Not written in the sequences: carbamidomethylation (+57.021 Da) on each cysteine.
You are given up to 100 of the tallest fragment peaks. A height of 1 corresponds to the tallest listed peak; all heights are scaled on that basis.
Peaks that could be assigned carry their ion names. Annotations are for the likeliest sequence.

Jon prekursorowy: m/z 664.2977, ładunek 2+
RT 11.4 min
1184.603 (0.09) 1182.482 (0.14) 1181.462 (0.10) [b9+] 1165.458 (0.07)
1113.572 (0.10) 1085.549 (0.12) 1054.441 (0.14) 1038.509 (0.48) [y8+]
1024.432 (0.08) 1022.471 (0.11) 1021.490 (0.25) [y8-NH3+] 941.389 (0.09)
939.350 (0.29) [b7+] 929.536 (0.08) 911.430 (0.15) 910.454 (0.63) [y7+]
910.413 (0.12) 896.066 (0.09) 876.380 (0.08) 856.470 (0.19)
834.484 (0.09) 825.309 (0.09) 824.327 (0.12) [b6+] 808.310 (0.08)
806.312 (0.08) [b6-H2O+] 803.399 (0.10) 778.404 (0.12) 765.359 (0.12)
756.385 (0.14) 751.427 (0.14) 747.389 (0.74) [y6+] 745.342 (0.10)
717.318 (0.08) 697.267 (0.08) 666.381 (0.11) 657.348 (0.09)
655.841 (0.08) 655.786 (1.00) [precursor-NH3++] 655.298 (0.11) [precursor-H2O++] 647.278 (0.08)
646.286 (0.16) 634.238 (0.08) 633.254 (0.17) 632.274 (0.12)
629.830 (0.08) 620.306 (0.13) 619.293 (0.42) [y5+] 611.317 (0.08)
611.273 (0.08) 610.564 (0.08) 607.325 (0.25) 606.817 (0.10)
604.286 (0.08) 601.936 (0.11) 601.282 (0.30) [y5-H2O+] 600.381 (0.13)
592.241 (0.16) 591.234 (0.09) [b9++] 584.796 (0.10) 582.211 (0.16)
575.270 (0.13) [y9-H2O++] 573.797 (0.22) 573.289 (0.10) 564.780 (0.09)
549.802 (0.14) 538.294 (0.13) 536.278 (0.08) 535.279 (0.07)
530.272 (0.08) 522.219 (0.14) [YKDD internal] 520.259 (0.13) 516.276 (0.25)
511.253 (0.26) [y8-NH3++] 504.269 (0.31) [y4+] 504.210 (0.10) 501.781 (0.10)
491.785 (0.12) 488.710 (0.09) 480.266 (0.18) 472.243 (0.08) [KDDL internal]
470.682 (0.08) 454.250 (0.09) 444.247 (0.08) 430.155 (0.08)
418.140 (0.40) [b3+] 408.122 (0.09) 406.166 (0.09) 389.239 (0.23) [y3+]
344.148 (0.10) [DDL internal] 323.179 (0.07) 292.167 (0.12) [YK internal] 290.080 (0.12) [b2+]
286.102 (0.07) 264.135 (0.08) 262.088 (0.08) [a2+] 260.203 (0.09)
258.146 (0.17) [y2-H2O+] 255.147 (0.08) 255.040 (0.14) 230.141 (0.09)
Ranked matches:
* CEQYKDDLQ(+0.98)K	98%
Monoisotopic mass: 1326.5762 Da | Bonds covered: 7 of 9

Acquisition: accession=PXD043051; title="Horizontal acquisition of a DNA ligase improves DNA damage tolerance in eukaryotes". Derived from Adineta vaga. Recorded for this sample: material: whole animal soluble protein extract. Digestion protease: trypsin. The mass spectrometer was timsTOF Pro.